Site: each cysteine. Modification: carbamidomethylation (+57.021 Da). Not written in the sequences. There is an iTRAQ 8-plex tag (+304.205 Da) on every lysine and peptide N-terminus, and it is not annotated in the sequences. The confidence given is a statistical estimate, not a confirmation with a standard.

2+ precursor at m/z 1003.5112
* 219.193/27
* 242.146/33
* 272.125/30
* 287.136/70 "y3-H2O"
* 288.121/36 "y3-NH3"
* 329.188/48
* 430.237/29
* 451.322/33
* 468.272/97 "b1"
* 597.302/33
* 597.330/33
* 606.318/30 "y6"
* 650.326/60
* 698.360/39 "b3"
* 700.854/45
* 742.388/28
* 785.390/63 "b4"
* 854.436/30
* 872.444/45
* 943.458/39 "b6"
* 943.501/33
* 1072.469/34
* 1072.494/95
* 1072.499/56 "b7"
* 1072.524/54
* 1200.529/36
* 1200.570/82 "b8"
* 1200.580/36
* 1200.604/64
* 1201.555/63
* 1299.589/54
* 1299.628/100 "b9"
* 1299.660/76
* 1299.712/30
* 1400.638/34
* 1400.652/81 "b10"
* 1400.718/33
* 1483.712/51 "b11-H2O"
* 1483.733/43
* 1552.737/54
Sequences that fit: {"YETSSAEQVTTSLQSA": "almost certain"}
Modified residues: only the fixed ones
Chemical formula: C77[13C]7H136N21[15N]O34
Calculated mass: 2004.9794 Da
Precursor error: +14.1 ppm
Share of listed intensity explained: 38%
Cleavages seen: 8 of 15
Observed mass: 2005.008 Da

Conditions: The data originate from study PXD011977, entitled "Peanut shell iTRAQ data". organism=Arachis hypogaea. Sample conditions: run type: fraction series; material: shell; extract: high-pH reversed-phase peptide fraction; itraq channels: mixed treatment conditions. Enzymatic digestion was performed using trypsin. Data acquired on TripleTOF 5600.